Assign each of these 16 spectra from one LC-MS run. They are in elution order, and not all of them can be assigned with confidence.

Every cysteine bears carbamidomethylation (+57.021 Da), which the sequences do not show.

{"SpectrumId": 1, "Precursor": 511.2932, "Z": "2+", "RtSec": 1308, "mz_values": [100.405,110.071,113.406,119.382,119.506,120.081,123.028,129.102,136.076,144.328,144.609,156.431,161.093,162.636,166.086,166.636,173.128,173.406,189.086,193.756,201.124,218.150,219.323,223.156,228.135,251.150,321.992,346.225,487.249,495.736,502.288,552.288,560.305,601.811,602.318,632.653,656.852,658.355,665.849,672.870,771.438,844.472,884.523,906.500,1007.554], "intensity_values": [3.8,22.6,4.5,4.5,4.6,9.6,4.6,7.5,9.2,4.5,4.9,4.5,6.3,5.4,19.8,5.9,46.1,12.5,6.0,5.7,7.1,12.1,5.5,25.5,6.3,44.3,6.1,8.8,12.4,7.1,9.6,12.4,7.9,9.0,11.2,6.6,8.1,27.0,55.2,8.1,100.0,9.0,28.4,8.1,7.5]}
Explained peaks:
658.355 → y6
771.438 → y7 +L
884.523 → y8 +L
251.150 → b2 +HL
346.225 → b3-H2O
223.156 → a2
502.288 → precursor-H2O^2+
110.071 → H immonium
Top hit: HLLEAVSPR - 90%
Mass error: +0.2 ppm; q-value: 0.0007; Protein: histidine kinase (cssS, A0A0D8FSL2); Location: 322-330

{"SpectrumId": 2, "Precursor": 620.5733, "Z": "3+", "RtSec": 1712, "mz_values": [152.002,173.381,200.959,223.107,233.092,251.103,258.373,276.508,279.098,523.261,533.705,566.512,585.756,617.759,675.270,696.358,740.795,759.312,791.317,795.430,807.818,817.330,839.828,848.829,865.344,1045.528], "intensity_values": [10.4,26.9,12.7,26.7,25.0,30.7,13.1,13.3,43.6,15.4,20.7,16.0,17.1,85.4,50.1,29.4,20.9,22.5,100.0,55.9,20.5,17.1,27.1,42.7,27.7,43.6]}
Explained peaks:
533.705 → y8^2+
617.759 → y10^2+ +PA
675.270 → y11^2+ +D
740.795 → y12^2+ +M
791.317 → y13^2+ +T
848.829 → y14^2+ +D
279.098 → b2 +YD
585.756 → y10-CH4SO^2+
759.312 → y13-CH4SO^2+
839.828 → y14-H2O^2+
251.103 → a2
Top hit: YDTMDPAHM(ox)EMMSER - 35%; or YDTMDPAHMEM(ox)MSER - 30%; or YDTMDPAHMEMM(ox)SER - 20%
These differ only in where the modification sits.
Protein: Proline iminopeptidase (fpaP, A0A0D8FUQ1); Location: 268-282

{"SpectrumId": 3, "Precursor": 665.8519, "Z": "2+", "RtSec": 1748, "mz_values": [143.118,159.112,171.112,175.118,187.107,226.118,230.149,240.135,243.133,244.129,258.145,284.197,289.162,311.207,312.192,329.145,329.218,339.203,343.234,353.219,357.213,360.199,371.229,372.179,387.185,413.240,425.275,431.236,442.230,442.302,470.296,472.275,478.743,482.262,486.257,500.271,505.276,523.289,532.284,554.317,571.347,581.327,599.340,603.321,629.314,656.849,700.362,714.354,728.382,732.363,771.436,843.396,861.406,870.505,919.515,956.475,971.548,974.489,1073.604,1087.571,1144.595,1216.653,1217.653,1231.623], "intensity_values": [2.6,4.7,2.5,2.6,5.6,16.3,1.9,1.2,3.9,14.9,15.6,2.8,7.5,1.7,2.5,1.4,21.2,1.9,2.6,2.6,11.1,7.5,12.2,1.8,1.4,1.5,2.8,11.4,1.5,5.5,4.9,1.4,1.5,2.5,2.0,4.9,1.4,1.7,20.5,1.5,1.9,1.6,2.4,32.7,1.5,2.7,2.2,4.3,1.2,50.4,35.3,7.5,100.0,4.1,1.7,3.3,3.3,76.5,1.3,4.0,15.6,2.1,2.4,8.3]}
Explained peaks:
175.118 → y1 +R
289.162 → y3 +GG
360.199 → y4 +A
431.236 → y5 +A
532.284 → y6 +T
603.321 → y7 +A
732.363 → y8 +E
861.406 → y9 +E
974.489 → y10 +L
1087.571 → y11 +L
1144.595 → y12 +G
1231.623 → y13 +S
187.107 → b2 +VS
244.129 → b3 +G
357.213 → b4 +L
470.296 → b5 +L
599.340 → b6 +E
728.382 → b7 +E
714.354 → y8-H2O
843.396 → y9-H2O
956.475 → y10-H2O
478.743 → y10-H2O^2+
226.118 → b3-H2O
339.203 → b4-H2O
581.327 → b6-H2O
159.112 → a2
329.218 → a4
442.302 → a5
571.347 → a6
656.849 → precursor-H2O^2+
143.118 → GL-CO internal
171.112 → GL internal
240.135 → SGL-H2O internal
243.133 → LE internal
258.145 → SGL internal
284.197 → GLL internal
371.229 → SGLL internal
372.179 → LEE internal
413.240 → GLLE internal
Top hit: VSGLLEEATAAGGR - 99%
Mass error: +0.3 ppm; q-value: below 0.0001; Protein: Succinate-semialdehyde dehydrogenase [NADP(+)] GabD (gabD2, A0A0D8FTL2); Location: 346-359

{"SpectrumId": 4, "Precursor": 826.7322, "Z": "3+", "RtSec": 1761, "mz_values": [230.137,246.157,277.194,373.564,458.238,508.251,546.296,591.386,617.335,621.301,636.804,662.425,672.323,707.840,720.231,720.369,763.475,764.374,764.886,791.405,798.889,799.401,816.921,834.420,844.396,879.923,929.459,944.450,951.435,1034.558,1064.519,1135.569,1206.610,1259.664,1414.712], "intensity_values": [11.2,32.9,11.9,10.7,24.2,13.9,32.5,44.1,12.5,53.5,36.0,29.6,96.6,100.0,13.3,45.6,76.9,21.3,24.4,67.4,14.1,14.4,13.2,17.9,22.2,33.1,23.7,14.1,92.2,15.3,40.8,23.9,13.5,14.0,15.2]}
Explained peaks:
246.157 → y2 +AR
458.238 → y4 +PD
621.301 → y5 +Y
720.369 → y6 +V
791.405 → y7 +A
951.435 → y8 +C
1064.519 → y9 +L
1135.569 → y10 +A
1206.610 → y11 +A
944.450 → b9
508.251 → b10^2+ +A
636.804 → b13^2+ +AGE
672.323 → b14^2+ +A
707.840 → b15^2+ +A
764.374 → b16^2+ +L
844.396 → b17^2+ +C
879.923 → b18^2+ +A
929.459 → b19^2+ +V
Top hit: IGSSHPDHLAAGEAALCAVYPDAR - 90%
Mass error: -0.4 ppm; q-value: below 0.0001; Protein: Mycothiol S-conjugate amidase (mca4, A0A0D8FSH4); Location: 126-149

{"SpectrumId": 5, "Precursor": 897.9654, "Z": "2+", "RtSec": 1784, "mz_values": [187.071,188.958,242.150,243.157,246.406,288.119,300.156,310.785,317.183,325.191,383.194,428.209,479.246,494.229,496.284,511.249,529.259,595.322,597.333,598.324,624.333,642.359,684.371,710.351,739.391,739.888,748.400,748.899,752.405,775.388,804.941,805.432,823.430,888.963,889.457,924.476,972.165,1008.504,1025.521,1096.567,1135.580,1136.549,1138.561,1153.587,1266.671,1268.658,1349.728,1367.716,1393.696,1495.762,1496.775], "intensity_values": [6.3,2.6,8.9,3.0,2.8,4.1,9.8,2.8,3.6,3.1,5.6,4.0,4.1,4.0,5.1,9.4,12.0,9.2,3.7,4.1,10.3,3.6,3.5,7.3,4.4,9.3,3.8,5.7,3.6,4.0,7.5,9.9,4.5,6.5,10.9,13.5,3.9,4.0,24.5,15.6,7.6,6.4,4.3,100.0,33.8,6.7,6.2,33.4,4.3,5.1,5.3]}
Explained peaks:
595.322 → y4
710.351 → y5 +D
823.430 → y6 +I
924.476 → y7 +T
1025.521 → y8 +T
1096.567 → y9 +A
1153.587 → y10 +G
1266.671 → y11 +I
1367.716 → y12 +T
684.371 → y12^2+
1495.762 → y13 +Q
748.400 → y13^2+
804.941 → y14^2+ +L
187.071 → b2 +GE
300.156 → b3 +L
428.209 → b4 +Q
529.259 → b5 +T
805.432 → y6-H2O
1008.504 → y8-NH3
1135.580 → y10-H2O
1136.549 → y10-NH3
1349.728 → y12-H2O
739.391 → y13-H2O^2+
739.888 → y13-NH3^2+
511.249 → b5-H2O
624.333 → b6-H2O
752.405 → b8-H2O
888.963 → precursor-H2O^2+
889.457 → precursor-NH3^2+
242.150 → LQ internal
748.899 → y13^2+ 13C
1496.775 → y13 13C
Top hit: GELQTIGATTIDEYRK - 99%
Mass error: +0.2 ppm; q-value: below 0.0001; Protein: ATP-dependent Clp protease ATP-binding subunit ClpC1 (clpC1, A0A0D8FUM5); Location: 327-342

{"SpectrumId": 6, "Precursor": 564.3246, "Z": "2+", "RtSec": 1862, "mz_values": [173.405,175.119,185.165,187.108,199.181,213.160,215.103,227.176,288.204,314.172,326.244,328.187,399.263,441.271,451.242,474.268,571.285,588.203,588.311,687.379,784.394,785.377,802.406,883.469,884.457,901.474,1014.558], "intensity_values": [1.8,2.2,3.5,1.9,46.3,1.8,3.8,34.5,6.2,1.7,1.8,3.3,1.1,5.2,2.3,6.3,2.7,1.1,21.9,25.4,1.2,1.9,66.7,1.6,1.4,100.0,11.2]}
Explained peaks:
175.119 → y1 +R
288.204 → y2 +L
474.268 → y4 +GE
588.311 → y5 +N
687.379 → y6 +V
802.406 → y7 +D
901.474 → y8 +V
451.242 → y8^2+
1014.558 → y9 +L
227.176 → b2 +LL
326.244 → b3 +V
441.271 → b4 +D
571.285 → y5-NH3
784.394 → y7-H2O
785.377 → y7-NH3
883.469 → y8-H2O
884.457 → y8-NH3
199.181 → a2
185.165 → LV-CO internal
187.108 → VD-CO internal
213.160 → LV internal
215.103 → VD internal
314.172 → VDV internal
328.187 → LVD internal
Top hit: LLVDVNGELR - 99%
Mass error: +0.0 ppm; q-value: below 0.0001; Protein: NAD-specific glutamate dehydrogenase (gdhB, A0A0D8FYP6); Location: 538-547

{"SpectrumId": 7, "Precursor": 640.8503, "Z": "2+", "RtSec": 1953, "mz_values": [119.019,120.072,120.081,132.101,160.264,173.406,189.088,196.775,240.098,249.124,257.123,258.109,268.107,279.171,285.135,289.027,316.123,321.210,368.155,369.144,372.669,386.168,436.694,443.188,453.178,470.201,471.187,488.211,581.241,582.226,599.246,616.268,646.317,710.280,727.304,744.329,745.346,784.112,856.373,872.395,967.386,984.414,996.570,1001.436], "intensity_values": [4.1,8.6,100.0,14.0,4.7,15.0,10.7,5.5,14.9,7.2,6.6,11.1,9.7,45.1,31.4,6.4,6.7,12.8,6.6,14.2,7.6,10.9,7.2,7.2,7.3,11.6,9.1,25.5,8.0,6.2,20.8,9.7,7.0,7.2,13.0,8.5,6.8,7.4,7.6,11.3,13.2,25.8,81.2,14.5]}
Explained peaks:
996.570 → y10
285.135 → b2 +FH
120.081 → F immonium
Top hit: FHPAMAAVAPIR - 60%

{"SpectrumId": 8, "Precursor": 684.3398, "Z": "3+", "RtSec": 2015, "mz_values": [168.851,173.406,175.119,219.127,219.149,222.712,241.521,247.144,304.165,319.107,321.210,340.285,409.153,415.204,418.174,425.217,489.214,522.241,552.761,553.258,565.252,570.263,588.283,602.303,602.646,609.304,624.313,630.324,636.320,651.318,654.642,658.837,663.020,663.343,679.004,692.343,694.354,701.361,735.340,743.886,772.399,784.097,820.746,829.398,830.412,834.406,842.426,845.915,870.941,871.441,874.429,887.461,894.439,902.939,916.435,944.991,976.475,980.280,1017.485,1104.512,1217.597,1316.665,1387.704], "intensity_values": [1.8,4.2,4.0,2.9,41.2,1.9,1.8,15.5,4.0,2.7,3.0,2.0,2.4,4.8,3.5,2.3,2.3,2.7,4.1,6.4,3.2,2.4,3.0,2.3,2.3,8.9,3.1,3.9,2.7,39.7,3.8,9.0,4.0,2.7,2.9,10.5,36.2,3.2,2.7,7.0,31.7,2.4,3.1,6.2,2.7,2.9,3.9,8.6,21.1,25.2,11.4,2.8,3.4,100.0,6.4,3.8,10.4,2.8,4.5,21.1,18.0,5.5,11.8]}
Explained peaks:
175.119 → y1 +R
522.241 → y4 +MTD
692.343 → y6 +GL
829.398 → y7 +H
415.204 → y7^2+
916.435 → y8 +S
1017.485 → y9 +T
1104.512 → y10 +S
552.761 → y10^2+
1217.597 → y11 +L
609.304 → y11^2+
1316.665 → y12 +V
658.837 → y12^2+
1387.704 → y13 +A
694.354 → y13^2+
743.886 → y14^2+ +V
772.399 → y15^2+ +G
845.915 → y16^2+ +M(ox)
874.429 → y17^2+ +G
902.939 → y18^2+ +G
976.475 → y19^2+ +F
651.318 → y19^3+
247.144 → b2 +VF
304.165 → b3 +G
565.252 → b6 +GM(ox)G
735.340 → b8 +VA
842.426 → y17-CH4SO^2+
870.941 → y18-CH4SO^2+
894.439 → y18-NH3^2+
219.149 → a2
319.107 → GGM(ox)G internal
409.153 → FGGM(ox) internal
871.441 → y18-CH4SO^2+ 13C
Top hit: VFGGM(ox)GVAVLSTSHGLMTDR - 99%
Mass error: -0.0 ppm; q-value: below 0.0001; Protein: Small ribosomal subunit protein uS8 (rpsH, A0A0D8FX57); Location: 101-120

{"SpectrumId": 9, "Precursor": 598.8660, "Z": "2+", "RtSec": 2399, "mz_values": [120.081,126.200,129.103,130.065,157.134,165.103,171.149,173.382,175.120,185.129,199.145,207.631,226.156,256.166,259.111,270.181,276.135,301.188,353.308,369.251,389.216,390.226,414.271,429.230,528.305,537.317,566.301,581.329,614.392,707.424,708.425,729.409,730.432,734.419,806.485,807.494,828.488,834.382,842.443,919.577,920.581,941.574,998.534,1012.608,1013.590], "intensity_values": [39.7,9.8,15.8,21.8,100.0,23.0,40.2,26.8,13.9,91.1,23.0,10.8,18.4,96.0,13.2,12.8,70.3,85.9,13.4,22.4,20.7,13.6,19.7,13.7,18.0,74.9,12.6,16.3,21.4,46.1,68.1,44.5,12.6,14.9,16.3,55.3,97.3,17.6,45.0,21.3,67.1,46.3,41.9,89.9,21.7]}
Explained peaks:
301.188 → y3 +PKG
414.271 → y4 +L
614.392 → y6 +TV
729.409 → y7 +D
828.488 → y8 +V
941.574 → y9 +I
1012.608 → y10 +A
185.129 → b2 +AL
256.166 → b3 +A
369.251 → b4 +I
157.134 → a2
226.156 → PK internal
Top hit: ALAIVDTVLPKG - 99%
Mass error: -0.1 ppm; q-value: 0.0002; Protein: HTH tetR-type domain-containing protein (FEAC_06710, A0A0D8FYN1); Location: 181-192
Further peaks fit a co-eluting peptide: FQLVGIPPAPR [z=2] - y1 175.120, b2 276.135, b3 389.216, y5 537.317, y7 707.424, y9 919.577

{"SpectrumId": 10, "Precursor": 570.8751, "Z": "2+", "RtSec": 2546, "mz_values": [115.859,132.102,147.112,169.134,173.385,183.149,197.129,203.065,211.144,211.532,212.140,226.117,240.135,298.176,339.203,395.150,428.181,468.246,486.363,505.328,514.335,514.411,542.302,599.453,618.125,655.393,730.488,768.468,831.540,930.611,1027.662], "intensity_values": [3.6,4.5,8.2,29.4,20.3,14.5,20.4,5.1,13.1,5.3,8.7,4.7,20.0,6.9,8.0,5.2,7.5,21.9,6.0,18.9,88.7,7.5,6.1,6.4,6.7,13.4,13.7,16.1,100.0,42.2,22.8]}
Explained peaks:
147.112 → y1 +K
486.363 → y4 +ILI
599.453 → y5 +L
730.488 → y6 +M
831.540 → y7 +T
930.611 → y8 +V
1027.662 → y9 +P
514.335 → y9^2+
211.144 → b2 +IP
542.302 → b5 +VTM
655.393 → b6 +L
768.468 → b7 +I
505.328 → y9-H2O^2+
183.149 → a2
169.134 → PV-CO internal
197.129 → PV internal
298.176 → PVT internal
Top hit: IPVTMLILIK - 99%
Mass error: +0.4 ppm; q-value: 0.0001; Protein: Type I restriction enzyme EcoKI subunit R (FEAC_19760, A0A0D8FT05); Location: 1113-1122

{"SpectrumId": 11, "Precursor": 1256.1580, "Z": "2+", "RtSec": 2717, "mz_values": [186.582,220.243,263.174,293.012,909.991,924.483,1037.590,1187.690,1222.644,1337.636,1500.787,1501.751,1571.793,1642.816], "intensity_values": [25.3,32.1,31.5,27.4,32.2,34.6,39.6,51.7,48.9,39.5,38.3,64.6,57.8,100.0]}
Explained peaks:
924.483 → y9
1222.644 → y12 +GQI
1571.793 → y15 +AYD
1642.816 → y16 +A
Top hit: GLIVNTASIAAYDGQIGQLAYSASK - 60%

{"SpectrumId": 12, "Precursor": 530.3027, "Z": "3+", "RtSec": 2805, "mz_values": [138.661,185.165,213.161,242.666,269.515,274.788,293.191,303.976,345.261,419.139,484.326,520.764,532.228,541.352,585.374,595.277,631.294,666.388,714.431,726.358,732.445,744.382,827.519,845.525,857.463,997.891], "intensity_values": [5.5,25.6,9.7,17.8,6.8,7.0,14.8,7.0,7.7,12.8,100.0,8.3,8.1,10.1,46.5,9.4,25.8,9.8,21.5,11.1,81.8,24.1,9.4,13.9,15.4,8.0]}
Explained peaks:
484.326 → y4
242.666 → y4^2+
585.374 → y5 +T
293.191 → y5^2+
732.445 → y6 +F
845.525 → y7 +L
213.161 → b2 +VL
631.294 → b6
744.382 → b7 +L
857.463 → b8 +L
714.431 → y6-H2O
827.519 → y7-H2O
185.165 → a2
Top hit: VLDSTDLLFTPVIR - 90%
Mass error: -0.6 ppm; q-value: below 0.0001; Protein: Dihydrolipoyl dehydrogenase (pdhD1, A0A0D8FUU0); Location: 164-177

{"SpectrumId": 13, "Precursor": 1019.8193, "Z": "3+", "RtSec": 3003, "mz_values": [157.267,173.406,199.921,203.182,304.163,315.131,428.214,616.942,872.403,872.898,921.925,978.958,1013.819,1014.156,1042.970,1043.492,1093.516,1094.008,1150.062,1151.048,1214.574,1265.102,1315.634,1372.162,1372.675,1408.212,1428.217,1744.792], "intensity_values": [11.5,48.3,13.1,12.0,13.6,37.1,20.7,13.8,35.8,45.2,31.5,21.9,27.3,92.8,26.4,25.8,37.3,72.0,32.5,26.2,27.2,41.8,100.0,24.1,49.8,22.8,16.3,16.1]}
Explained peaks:
304.163 → y2 +ER
872.403 → y18^2+
921.925 → y19^2+ +V
1042.970 → y21^2+ +EI
1093.516 → y22^2+ +T
1150.062 → y23^2+ +I
1214.574 → y24^2+ +E
1265.102 → y25^2+ +T
1315.634 → y26^2+ +T
1372.162 → y27^2+ +I
315.131 → b3 +QDA
428.214 → b4 +I
1013.819 → precursor-H2O^3+
1014.156 → precursor-NH3^3+
872.898 → y18^2+ 13C
1372.675 → y27^2+ 13C
Top hit: QDAITTEITEIVGGAEALAQGSHAMSGDER - 90%
Mass error: +0.1 ppm; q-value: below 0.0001; Protein: ATP synthase gamma chain (atpG, A0A0D8FW94); Location: 271-300

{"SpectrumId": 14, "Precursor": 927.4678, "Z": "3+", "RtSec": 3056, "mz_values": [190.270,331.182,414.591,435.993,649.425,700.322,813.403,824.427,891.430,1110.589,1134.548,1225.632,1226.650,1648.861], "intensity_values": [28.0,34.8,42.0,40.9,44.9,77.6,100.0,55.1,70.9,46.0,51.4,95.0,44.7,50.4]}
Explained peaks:
700.322 → y6
813.403 → y7 +L
1110.589 → y10 +ALL
1225.632 → y11 +D
824.427 → y15^2+
891.430 → b8
Top hit: SLQSFEQAIEPDPLDALLLTYSSDK - 90%
Mass error: +0.4 ppm; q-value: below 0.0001; Protein: Uncharacterized protein (FEAC_03270, A0A0D8FXL0); Location: 62-86

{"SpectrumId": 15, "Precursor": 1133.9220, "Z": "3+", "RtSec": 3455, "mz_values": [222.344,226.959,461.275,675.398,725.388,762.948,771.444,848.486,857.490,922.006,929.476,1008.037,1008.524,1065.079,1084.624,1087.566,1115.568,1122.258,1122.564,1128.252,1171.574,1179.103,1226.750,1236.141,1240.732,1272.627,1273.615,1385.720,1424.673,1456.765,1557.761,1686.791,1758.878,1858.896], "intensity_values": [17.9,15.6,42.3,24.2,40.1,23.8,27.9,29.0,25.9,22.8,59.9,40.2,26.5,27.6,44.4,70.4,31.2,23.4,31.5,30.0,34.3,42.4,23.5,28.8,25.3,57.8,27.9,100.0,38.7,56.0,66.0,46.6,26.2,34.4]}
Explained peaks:
461.275 → y4
725.388 → y6 +TY
929.476 → y8 +GF
1171.574 → y10 +NQ
1272.627 → y11 +T
1385.720 → y12 +L
1557.761 → y14 +GD
1686.791 → y15 +E
1858.896 → y17 +TA
675.398 → b7
1084.624 → b11
1240.732 → b13 +GV
771.444 → b16^2+ +SLT
857.490 → b18^2+ +TA
922.006 → b19^2+ +E
1008.037 → b21^2+ +GD
1236.141 → b25^2+
848.486 → b18-H2O^2+
1128.252 → precursor-NH3^3+
Top hit: GPAPRPVPNVVGVSLTTAEGDLTNQGFTYSVQK - 90%
Mass error: -0.8 ppm; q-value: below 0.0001; Protein: non-specific serine/threonine protein kinase (spk1, A0A0D8FWM5); Location: 507-539

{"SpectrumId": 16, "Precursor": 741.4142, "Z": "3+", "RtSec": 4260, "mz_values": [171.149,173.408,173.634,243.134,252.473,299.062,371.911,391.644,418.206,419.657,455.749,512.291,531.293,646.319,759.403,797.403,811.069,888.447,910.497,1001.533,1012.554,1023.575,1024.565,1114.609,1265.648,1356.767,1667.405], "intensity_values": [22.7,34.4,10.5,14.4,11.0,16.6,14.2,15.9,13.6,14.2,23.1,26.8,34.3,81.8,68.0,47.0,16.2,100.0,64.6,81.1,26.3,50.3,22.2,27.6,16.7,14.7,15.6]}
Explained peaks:
418.206 → y3 +ENR
531.293 → y4 +L
646.319 → y5 +D
759.403 → y6 +I
888.447 → y7 +E
1001.533 → y8 +L
1114.609 → y9 +L
1012.554 → y18^2+
171.149 → a2
243.134 → EL internal
Top hit: VVPIGELASEILLEIDLENR - 90%
Mass error: +0.1 ppm; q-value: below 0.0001; Protein: Uncharacterized protein (FEAC_28840, A0A0D8FQH0); Location: 67-86

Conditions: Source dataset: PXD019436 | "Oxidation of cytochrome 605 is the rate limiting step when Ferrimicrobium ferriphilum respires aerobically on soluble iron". The sample is from Ferrimicrobium acidiphilum DSM 19497. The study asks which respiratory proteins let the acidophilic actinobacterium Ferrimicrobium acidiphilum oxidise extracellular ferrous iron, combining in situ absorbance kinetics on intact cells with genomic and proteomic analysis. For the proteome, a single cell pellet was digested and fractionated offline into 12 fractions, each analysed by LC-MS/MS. Conditions of this sample: strain: DSM 19497; material: cells. The enzyme used for digestion was trypsin. These are HCD spectra acquired on Orbitrap Fusion.